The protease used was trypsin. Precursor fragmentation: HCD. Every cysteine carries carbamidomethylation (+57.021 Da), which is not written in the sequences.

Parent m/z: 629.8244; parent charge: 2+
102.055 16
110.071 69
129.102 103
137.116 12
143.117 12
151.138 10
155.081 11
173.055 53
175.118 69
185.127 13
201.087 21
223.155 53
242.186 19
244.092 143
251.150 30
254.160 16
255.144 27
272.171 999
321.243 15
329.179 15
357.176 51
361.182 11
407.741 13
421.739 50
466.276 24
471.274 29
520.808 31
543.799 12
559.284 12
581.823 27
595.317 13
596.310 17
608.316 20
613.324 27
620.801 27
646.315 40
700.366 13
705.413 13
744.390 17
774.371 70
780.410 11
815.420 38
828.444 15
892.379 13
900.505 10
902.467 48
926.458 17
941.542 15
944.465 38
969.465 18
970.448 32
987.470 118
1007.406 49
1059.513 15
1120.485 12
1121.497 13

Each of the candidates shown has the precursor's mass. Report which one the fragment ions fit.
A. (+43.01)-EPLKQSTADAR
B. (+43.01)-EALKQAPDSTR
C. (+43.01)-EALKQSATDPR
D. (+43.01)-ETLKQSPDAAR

C

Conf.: 0.99
Peaks accounted for: 102.055 is imm(E), 173.055 is b1, 175.118 is y1, 185.127 is internal AL, 242.186 is internal LK, 244.092 is b2, 254.160 is y2-H2O, 255.144 is y2-NH3, 272.171 is y2, 329.179 is a3, 357.176 is b3, 543.799 is y10^2, 559.284 is y5, 595.317 is b5-H2O, 613.324 is b5, 646.315 is y6, 700.366 is b6, 774.371 is y7, 902.467 is y8, 969.465 is b9-H2O, 970.448 is b9-NH3, 987.470 is b9